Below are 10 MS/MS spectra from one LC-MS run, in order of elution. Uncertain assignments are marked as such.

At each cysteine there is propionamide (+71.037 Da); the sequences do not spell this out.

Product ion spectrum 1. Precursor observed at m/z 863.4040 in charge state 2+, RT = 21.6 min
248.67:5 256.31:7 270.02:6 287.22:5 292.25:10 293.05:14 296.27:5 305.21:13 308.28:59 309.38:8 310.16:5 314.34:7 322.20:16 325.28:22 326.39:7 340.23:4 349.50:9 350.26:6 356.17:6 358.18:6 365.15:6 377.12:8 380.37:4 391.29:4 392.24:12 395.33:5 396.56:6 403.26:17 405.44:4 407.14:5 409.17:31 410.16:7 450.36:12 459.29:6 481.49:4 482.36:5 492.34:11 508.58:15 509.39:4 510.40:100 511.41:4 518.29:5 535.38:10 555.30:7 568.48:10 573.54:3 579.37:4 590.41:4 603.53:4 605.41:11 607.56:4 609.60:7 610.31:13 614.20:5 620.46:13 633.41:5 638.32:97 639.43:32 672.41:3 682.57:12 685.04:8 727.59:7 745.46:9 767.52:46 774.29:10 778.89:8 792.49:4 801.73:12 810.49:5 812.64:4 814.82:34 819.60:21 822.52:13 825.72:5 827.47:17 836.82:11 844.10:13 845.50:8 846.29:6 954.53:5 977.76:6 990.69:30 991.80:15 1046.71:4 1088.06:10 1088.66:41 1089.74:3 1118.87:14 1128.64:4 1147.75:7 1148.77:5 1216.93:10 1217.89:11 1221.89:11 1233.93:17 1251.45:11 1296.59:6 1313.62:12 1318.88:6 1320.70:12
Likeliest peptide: VAHSDKPGS[+79.9663]TSAVSFR (prob. 90%); else VAHSDKPGSTS[+79.9663]AVSFR (prob. 5%)
Same sequence; the site is what is uncertain.
Marked peaks, assuming the first: 305.21 -> y2-NH3, 308.28 -> b3, 322.20 -> y2, 391.29 -> y3-H2O, 392.24 -> y3-NH3, 395.33 -> b4, 409.17 -> y3, 410.16 -> y3 isotope, 482.36 -> a5, 492.34 -> b5-H2O, 508.58 -> y4, 509.39 -> y4 isotope, 510.40 -> b5, 511.41 -> b5 isotope, 579.37 -> y5, 620.46 -> b6-H2O, 638.32 -> b6, 639.43 -> b6 isotope, 767.52 -> y7, 792.49 -> b8, 814.82 -> precursor-H3PO4 2+, 990.69 -> y10-H3PO4, 991.80 -> y10-H3PO4 isotope, 1088.66 -> y10, 1089.74 -> y10 isotope, 1118.87 -> y11-H3PO4, 1147.75 -> b11, 1148.77 -> b11 isotope, 1313.62 -> y12-H2O, 1320.70 -> y13-H3PO4

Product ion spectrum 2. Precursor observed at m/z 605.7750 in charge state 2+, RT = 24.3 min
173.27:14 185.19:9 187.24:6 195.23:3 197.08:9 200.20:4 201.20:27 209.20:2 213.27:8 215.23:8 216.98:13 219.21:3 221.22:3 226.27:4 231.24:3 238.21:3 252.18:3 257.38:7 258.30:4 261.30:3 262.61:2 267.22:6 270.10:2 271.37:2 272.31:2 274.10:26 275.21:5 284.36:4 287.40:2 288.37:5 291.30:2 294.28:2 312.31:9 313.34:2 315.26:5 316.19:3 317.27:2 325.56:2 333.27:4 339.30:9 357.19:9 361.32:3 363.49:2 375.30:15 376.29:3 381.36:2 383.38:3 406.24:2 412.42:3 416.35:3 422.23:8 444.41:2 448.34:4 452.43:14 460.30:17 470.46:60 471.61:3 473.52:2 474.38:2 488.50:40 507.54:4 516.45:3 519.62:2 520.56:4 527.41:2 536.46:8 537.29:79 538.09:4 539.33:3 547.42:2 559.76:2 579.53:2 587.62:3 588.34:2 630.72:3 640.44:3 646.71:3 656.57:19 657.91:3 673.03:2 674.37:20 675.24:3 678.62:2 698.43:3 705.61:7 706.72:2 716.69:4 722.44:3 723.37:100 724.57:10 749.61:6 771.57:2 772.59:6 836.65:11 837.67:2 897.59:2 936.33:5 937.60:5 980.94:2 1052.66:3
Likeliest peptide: SADTLWN[+0.9840]M[+15.9949]QK (prob. 98%)
Marked peaks: 274.10 -> b3, 275.21 -> y2, 357.19 -> b4-H2O, 375.30 -> b4, 376.29 -> b4 isotope, 422.23 -> y3, 460.30 -> a5 or y7-H2O 2+, 537.29 -> y4, 538.09 -> y4 isotope, 674.37 -> b6, 675.24 -> b6 isotope, 723.37 -> y5, 724.57 -> y5 isotope, 836.65 -> y6, 837.67 -> y6 isotope

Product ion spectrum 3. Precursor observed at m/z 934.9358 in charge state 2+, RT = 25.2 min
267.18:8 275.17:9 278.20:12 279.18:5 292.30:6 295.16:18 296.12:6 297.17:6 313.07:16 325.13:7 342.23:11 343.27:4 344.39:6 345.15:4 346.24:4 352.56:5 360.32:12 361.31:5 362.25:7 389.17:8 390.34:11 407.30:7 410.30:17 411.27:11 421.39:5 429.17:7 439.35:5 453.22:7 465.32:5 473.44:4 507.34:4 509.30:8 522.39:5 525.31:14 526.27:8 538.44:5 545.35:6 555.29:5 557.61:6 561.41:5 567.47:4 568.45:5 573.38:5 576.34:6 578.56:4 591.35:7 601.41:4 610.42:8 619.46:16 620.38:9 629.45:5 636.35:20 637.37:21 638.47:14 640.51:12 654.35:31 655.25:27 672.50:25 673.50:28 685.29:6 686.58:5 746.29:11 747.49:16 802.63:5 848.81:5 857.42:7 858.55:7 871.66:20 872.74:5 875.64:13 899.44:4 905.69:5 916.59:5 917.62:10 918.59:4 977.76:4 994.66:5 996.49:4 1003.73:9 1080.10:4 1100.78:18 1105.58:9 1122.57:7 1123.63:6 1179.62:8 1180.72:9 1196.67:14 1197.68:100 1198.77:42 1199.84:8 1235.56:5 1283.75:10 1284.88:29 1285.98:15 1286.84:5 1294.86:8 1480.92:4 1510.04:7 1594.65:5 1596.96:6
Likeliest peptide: GSQSPQSPPGAQGNWN[+0.9840]QK (prob. 60%); else GSQSPQSPPGAQGN[+0.9840]WNQK (prob. 25%)
Same sequence; the site is what is uncertain.
Marked peaks, assuming the first: 275.17 -> y2, 342.23 -> b4-H2O, 360.32 -> b4, 390.34 -> y3, 439.35 -> b5-H2O, 567.47 -> b6-H2O, 568.45 -> b6-NH3, 576.34 -> y4, 654.35 -> b7-H2O, 672.50 -> b7, 673.50 -> y5-NH3, 747.49 -> y6, 875.64 -> y7, 905.69 -> b10-H2O, 977.76 -> b11-NH3, 994.66 -> b11, 1003.73 -> y9, 1100.78 -> y10, 1105.58 -> b12-NH3, 1122.57 -> b12, 1123.63 -> b12 isotope, 1179.62 -> b13, 1180.72 -> y11-NH3, 1197.68 -> y11, 1198.77 -> y11 isotope, 1284.88 -> y12, 1285.98 -> y12 isotope, 1510.04 -> y14, 1596.96 -> y15

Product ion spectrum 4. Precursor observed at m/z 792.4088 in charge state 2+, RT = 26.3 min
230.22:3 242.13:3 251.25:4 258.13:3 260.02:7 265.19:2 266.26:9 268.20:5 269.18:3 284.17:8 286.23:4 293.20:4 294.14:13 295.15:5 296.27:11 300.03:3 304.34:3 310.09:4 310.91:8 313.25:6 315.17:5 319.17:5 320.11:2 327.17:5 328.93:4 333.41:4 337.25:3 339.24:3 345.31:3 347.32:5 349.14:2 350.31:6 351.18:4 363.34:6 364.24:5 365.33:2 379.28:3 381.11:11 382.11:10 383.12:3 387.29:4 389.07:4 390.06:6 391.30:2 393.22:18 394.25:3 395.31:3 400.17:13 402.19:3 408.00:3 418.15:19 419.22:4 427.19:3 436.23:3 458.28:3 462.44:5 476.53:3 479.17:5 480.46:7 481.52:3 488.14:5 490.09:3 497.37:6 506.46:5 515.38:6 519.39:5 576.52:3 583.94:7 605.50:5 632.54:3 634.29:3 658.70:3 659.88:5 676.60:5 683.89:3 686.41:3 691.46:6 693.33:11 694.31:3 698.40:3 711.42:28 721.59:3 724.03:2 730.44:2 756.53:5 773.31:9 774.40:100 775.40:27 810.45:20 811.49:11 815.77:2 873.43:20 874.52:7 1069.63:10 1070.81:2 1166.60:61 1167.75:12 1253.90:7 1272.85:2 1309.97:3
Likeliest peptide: TSAASPPVVPSAEQSR (prob. 99%)
Marked peaks: 242.13 -> b3-H2O, 400.17 -> b5-H2O, 418.15 -> b5, 419.22 -> b5 isotope, 515.38 -> b6, 519.39 -> y4, 693.33 -> b8-H2O, 694.31 -> b8-H2O isotope, 711.42 -> b8, 774.40 -> y7, 775.40 -> y7 isotope, 810.45 -> b9, 811.49 -> b9 isotope, 873.43 -> y8, 874.52 -> y8 isotope, 1069.63 -> y10, 1070.81 -> y10 isotope, 1166.60 -> y11, 1167.75 -> y11 isotope

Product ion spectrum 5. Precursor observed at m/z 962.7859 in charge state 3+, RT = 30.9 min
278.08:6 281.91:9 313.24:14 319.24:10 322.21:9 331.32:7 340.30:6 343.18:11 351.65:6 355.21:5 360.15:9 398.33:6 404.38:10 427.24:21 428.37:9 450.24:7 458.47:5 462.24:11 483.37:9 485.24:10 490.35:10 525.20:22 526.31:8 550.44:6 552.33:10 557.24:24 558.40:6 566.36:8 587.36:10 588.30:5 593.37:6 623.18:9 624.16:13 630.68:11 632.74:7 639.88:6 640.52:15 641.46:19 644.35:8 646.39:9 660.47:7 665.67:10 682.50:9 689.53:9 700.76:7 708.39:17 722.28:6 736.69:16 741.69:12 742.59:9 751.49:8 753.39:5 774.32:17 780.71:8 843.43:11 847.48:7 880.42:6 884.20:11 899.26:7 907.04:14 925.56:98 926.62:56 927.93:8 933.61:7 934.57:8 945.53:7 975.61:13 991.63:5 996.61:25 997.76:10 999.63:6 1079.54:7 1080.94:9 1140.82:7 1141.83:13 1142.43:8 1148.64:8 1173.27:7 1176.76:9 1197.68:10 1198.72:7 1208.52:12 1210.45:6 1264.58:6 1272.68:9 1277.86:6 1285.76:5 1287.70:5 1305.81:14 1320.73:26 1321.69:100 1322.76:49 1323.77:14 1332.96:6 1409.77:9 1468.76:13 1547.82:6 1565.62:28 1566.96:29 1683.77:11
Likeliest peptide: SNHADNPTNQQLPPSSGGSAPSPSPSPTR at M+1 (prob. 65%); else SNHADN[+0.9840]PTNQQLPPSSGGSAPSPSPSPTR (prob. 10%); else SN[+0.9840]HADNPTNQQLPPSSGGSAPSPSPSPTR (prob. 10%); else something unlisted (prob. 15%)
Marked peaks, assuming the first: 322.21 -> b3-NH3, 355.21 -> y3-H2O, 525.20 -> b5, 526.31 -> b5 isotope, 557.24 -> y5, 558.40 -> y5 isotope, 644.35 -> y6, 708.39 -> a7, 741.69 -> y7, 925.56 -> y9, 926.62 -> y9 isotope, 945.53 -> b19 2+, 996.61 -> y10, 997.76 -> y10 isotope, 1079.54 -> b10, 1140.82 -> y12, 1197.68 -> y13, 1198.72 -> y13 isotope, 1305.81 -> b27 2+, 1320.73 -> b12, 1468.76 -> y16, 1547.82 -> y17-H2O

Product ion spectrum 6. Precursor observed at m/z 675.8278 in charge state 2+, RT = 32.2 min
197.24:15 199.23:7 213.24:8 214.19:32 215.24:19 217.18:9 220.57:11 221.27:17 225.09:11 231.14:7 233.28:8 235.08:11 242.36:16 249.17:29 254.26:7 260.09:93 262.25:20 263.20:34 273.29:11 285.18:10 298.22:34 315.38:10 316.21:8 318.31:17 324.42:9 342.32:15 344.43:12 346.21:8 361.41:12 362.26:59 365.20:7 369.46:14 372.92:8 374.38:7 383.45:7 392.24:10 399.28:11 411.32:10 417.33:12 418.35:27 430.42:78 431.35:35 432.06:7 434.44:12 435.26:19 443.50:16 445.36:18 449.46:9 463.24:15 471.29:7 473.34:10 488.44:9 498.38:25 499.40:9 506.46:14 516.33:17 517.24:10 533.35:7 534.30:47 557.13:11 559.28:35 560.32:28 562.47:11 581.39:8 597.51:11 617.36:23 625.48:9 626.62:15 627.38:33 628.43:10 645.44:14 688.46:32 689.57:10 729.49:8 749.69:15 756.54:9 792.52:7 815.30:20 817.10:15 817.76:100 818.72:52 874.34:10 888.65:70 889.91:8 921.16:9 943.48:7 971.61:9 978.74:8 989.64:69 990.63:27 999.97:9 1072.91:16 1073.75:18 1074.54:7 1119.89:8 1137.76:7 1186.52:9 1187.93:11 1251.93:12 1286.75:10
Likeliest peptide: VN[+0.9840]M[+15.9949]TAEEEGLLK (prob. 95%)
Marked peaks: 197.24 -> b2-H2O, 215.24 -> b2, 242.36 -> y2-H2O, 362.26 -> b3, 430.42 -> y4, 435.26 -> a4, 463.24 -> b4, 516.33 -> b5-H2O, 534.30 -> b5, 559.28 -> y5, 626.62 -> y11 2+, 645.44 -> b6-H2O, 688.46 -> y6, 689.57 -> y6 isotope, 792.52 -> b7, 888.65 -> y8, 971.61 -> y9-H2O, 989.64 -> y9, 990.63 -> y9 isotope

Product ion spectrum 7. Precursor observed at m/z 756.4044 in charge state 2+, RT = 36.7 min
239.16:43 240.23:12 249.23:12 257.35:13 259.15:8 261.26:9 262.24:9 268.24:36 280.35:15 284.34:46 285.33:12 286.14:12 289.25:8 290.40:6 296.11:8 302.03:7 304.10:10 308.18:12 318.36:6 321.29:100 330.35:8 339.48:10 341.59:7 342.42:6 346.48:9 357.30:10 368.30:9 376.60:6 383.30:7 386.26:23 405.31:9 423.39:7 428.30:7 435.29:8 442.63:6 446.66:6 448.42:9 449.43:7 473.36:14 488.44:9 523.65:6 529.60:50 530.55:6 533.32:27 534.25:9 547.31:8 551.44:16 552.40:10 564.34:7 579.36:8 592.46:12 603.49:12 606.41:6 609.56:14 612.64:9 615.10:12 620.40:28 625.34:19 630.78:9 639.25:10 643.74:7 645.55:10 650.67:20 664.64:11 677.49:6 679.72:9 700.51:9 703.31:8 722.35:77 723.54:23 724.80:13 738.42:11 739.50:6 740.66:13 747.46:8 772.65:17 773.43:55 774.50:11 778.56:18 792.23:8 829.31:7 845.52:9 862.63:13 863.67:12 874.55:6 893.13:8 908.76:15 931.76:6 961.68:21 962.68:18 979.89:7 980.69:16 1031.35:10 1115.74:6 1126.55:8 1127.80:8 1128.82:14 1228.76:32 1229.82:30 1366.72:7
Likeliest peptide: AIVPGIVQNSPDCK (prob. 90%)
Marked peaks: 284.34 -> b3, 321.29 -> y2, 533.32 -> y4, 534.25 -> y4 isotope, 551.44 -> b6, 615.10 -> y11 2+, 620.40 -> y5, 650.67 -> b7, 664.64 -> y12 2+, 747.46 -> precursor-H2O 2+, 778.56 -> b8, 862.63 -> y7, 874.55 -> b9-H2O, 961.68 -> b10-H2O or y8, 1228.76 -> y11, 1229.82 -> y11 isotope

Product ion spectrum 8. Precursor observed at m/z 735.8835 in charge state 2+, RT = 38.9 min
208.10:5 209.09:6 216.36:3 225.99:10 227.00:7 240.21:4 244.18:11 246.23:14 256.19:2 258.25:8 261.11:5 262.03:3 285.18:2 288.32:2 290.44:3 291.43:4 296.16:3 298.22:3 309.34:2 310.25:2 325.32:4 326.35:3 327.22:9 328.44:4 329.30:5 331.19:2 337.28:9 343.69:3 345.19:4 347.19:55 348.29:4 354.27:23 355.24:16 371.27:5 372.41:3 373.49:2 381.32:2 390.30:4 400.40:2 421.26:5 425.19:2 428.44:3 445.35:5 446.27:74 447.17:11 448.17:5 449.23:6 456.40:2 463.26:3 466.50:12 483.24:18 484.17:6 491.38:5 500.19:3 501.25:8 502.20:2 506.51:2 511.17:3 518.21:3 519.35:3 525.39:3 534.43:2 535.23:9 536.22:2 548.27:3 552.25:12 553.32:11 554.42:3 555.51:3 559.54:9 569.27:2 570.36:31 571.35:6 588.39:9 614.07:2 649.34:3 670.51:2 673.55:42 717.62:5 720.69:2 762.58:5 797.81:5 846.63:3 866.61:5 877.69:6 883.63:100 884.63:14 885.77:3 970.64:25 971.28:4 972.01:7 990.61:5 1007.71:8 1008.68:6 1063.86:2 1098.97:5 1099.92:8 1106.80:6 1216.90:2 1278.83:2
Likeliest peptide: ENQQ[+0.9840]SPINIVTAR (prob. 65%); else ENQ[+0.9840]QSPINIVTAR (prob. 25%); else EN[+0.9840]QQSPINIVTAR (prob. 5%)
Same sequence; the site is what is uncertain.
Marked peaks, assuming the first: 225.99 -> b2-H2O, 244.18 -> b2, 246.23 -> y2, 329.30 -> y3-H2O, 337.28 -> y6 2+, 347.19 -> y3, 354.27 -> b3-H2O, 428.44 -> y4-H2O, 446.27 -> y4, 447.17 -> y4 isotope, 483.24 -> b4-H2O, 501.25 -> b4, 502.20 -> b4 isotope, 559.54 -> y5, 570.36 -> b5-H2O, 588.39 -> b5, 673.55 -> y6, 866.61 -> y8-NH3, 883.63 -> y8, 884.63 -> y8 isotope, 970.64 -> y9, 1007.71 -> b9-H2O, 1099.92 -> y10, 1278.83 -> b12-H2O

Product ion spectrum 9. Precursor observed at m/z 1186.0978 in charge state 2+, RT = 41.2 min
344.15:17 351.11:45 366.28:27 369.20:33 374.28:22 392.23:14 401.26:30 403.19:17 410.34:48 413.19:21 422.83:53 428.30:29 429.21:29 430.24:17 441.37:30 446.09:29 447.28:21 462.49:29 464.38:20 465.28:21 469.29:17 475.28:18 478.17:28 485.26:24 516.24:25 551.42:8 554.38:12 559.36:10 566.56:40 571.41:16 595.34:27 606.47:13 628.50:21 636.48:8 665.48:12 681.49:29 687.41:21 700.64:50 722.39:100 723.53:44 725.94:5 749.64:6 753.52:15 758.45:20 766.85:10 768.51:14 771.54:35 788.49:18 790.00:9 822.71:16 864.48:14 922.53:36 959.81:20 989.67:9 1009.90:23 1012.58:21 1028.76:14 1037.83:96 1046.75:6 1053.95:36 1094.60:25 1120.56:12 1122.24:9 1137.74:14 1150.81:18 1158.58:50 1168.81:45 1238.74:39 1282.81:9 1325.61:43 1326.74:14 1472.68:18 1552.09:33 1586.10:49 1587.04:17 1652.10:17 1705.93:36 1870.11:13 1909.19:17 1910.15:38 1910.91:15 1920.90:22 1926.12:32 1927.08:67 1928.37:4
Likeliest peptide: KTTN[+0.9840]GPVSLFSTTNTVGSSGTTGR (prob. 85%); else something unlisted (prob. 15%)
Marked peaks: 428.30 -> b4-H2O, 429.21 -> b4-NH3, 446.09 -> b4, 475.28 -> a5, 485.26 -> b5-H2O, 665.48 -> y7, 681.49 -> b7-H2O, 722.39 -> y8, 723.53 -> y8 isotope, 758.45 -> a8, 768.51 -> b8-H2O, 922.53 -> y10, 1028.76 -> b10-H2O, 1046.75 -> b10, 1120.56 -> y12-NH3, 1122.24 -> y23 2+, 1137.74 -> y12, 1238.74 -> y13, 1325.61 -> y14, 1326.74 -> y14 isotope, 1472.68 -> y15, 1586.10 -> y16, 1587.04 -> y16 isotope, 1920.90 -> b20-NH3, 1926.12 -> y20

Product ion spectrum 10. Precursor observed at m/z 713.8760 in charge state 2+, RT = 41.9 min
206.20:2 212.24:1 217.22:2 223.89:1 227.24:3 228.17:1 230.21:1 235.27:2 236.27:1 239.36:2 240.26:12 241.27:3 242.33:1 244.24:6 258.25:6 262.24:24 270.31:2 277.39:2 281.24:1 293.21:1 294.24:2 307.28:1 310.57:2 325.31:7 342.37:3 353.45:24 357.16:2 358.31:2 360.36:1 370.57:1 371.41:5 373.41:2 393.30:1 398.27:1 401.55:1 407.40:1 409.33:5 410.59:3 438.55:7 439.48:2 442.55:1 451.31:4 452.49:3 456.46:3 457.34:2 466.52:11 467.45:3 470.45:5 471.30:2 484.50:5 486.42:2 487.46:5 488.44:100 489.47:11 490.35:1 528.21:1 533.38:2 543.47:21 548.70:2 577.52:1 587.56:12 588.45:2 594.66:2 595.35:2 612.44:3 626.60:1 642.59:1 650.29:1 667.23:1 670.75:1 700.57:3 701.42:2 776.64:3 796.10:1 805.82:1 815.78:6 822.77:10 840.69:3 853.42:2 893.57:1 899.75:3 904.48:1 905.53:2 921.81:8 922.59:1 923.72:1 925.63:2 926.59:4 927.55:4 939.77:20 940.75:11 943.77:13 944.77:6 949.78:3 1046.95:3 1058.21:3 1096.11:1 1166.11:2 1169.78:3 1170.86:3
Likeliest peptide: EQLIQN[+0.9840]LVPEDK (prob. 95%)
Marked peaks: 240.26 -> b2-H2O, 244.24 -> y2-H2O, 258.25 -> b2, 262.24 -> y2, 353.45 -> b3-H2O, 371.41 -> b3, 373.41 -> y3-H2O, 456.46 -> a4, 466.52 -> b4-H2O, 470.45 -> y4-H2O, 471.30 -> y4-H2O isotope, 484.50 -> b4, 488.44 -> y4, 489.47 -> y4 isotope, 587.56 -> y5, 588.45 -> y5 isotope, 612.44 -> b5, 700.57 -> y6, 815.78 -> y7, 822.77 -> b7-H2O, 840.69 -> b7, 921.81 -> b8-H2O, 926.59 -> y8-NH3, 939.77 -> b8, 940.75 -> b8 isotope, 943.77 -> y8, 944.77 -> y8 isotope, 1169.78 -> y10

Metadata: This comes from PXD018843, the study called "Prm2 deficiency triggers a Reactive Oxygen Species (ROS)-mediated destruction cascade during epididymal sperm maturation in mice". Sample organism: Mus musculus. The study asks how loss of protamine 2 causes secondary sperm defects in mice. Epididymal sperm proteomes of Prm2-deficient, heterozygous and wild-type males were compared by label-free quantitative proteomics. For digestion, trypsin was used. Instrument and fragmentation method: LTQ Orbitrap Elite, CID. Fragments were measured at unit resolution, so match them within 0.5 m/z.